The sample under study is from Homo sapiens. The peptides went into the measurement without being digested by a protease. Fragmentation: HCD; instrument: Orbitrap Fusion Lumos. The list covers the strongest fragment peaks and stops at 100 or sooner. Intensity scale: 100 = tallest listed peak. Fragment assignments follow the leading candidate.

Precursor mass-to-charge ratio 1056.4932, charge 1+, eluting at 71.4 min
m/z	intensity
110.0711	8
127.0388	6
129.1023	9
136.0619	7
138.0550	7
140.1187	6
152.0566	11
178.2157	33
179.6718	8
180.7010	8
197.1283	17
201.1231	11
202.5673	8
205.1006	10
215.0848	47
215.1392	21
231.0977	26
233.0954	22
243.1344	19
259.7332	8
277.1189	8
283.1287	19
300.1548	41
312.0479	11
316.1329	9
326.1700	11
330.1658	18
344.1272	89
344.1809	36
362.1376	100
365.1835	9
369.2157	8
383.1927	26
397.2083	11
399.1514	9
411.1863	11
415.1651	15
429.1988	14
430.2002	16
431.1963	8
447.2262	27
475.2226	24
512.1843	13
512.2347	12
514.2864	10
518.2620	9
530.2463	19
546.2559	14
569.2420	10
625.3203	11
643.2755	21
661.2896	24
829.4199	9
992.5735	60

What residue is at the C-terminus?
Tyrosine (Y)

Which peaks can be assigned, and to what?
  283.13 y2
  233.10 b2
  362.14 b3
  475.22 b4
  546.26 b5
  661.29 b6
  643.28 b6-H2O
  205.10 a2
  447.23 a4
  518.26 a5
  300.15 internal IAD
  326.17 internal TEI-H2O
  330.17 internal DLT
  344.18 internal TEI
  429.20 internal EIAD

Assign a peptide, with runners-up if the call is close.
MTEIADLTY (0.99)